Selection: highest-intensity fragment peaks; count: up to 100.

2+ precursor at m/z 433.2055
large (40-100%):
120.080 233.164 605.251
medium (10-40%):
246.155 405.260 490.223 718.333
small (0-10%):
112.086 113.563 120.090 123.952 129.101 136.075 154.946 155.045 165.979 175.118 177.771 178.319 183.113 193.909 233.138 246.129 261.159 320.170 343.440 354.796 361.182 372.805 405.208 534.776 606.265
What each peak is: 175.118 (y1); 246.155 (y2); 361.182 (y3); 490.223 (y4); 605.251 (y5); 718.333 (y6); 261.159 (b2); 233.164 (a2); 112.086 (imm(R-NH3)); 120.080 (imm(F))
Peptide call: FIDEDAR (99%)
Modified residues: none | Formula: C37H56N10O14 | Monoisotopic mass: 864.3977 Da | Mass error: -1.5 ppm | Matched intensity: 78% | Bonds covered: 6 of 6 | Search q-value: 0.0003 | Neutral mass: 864.396 Da | Order taken from the database: none

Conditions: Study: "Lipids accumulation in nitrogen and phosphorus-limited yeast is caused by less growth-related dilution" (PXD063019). The study covers Yarrowia lipolytica and Rhodotorula toruloides. Recorded for this sample: strain: IFO0880; material: cells; method: label-free data-dependent acquisition, Orbitrap Fusion Lumos. Protease for the digest: trypsin. How were the ions fragmented? By HCD.